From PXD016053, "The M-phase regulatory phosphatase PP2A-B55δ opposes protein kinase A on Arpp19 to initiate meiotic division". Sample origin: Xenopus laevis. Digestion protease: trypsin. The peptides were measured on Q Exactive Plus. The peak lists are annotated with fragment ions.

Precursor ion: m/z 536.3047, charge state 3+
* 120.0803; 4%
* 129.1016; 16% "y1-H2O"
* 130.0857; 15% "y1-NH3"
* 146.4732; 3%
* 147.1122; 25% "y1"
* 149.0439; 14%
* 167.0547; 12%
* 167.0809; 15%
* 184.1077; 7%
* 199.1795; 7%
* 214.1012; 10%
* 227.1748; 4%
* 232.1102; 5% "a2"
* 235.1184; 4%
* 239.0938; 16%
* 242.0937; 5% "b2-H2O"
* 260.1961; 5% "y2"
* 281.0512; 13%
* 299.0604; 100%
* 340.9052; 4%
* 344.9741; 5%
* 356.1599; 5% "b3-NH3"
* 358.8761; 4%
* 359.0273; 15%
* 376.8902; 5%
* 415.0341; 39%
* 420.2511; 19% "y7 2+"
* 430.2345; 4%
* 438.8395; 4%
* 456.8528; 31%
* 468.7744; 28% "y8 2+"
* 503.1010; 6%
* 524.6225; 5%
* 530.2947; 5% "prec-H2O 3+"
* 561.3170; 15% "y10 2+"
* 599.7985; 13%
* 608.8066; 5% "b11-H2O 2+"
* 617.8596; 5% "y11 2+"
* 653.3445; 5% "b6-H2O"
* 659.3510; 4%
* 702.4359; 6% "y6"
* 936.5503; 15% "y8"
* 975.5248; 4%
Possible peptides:
  QMLLANPHELSLLK	99%
Molecular formula: C72H123N19O20S
Calculated monoisotopic mass: 1605.8912 Da
Error: +0.6 ppm
Cleavages seen: 7 of 13
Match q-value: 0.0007
Neutral mass: 1605.892 Da